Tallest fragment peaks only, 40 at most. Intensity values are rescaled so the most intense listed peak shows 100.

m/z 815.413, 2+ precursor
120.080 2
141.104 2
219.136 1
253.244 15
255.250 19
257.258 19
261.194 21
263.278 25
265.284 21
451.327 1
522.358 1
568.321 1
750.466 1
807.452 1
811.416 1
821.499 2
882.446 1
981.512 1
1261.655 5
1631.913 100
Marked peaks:
y13: 1261.655
y6: 568.321
Leading candidate: [+42.0106]-ASPAPPAADELPGPAAR, uncertain

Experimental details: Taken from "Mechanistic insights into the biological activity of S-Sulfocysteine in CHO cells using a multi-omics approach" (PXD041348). The material is from Cricetulus griseus. The sample: run type: fraction series; strain: CHO-K1 GS; material: cells; extract: tryptic peptides, high pH reversed-phase fraction; fraction: fraction 1. The digest was prepared with trypsin. Data acquired on timsTOF Pro.